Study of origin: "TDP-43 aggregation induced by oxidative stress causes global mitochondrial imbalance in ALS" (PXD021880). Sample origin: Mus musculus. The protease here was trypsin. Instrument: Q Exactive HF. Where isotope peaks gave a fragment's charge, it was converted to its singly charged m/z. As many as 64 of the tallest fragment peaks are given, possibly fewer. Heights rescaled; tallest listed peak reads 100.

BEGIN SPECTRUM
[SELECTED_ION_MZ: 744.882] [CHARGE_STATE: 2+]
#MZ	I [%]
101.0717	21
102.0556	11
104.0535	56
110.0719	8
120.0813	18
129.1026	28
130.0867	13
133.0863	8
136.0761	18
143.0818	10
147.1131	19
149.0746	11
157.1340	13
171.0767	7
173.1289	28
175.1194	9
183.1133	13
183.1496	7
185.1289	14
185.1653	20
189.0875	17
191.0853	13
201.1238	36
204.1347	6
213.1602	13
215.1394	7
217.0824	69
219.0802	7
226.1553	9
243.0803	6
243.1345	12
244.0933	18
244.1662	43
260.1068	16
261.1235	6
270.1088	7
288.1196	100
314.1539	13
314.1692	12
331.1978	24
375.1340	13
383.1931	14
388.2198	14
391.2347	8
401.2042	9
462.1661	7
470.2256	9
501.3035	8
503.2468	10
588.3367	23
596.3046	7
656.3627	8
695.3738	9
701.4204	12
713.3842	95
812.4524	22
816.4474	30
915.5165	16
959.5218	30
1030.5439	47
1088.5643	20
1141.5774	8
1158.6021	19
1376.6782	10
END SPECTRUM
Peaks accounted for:
147.1131 → y1 +K
244.1662 → y2 +P
331.1978 → y3 +S
503.2468 → y4 +D(+57.02)
713.3842 → y6 +PI
812.4524 → y7 +V
959.5218 → y8 +F
1088.5643 → y9 +E
217.0824 → b2 +SE
288.1196 → b3 +A
401.2042 → b4 +L
129.1026 → y1-18
130.0867 → y1-17
226.1553 → y2-18
314.1692 → y3-17
695.3738 → y6-18
270.1088 → b3-18
383.1931 → b4-18
189.0875 → a2
157.1340 → internal-AL-28
185.1289 → internal-AL
215.1394 → internal-LE-28
243.1345 → internal-LE
470.2256 → internal-PID(+57.02)S
102.0556 → imm. E
120.0813 → imm. F
ID: SEALEFVPID(+57.02)SPK
Match probability: 0.75
Precursor neutral mass: 1487.749 Da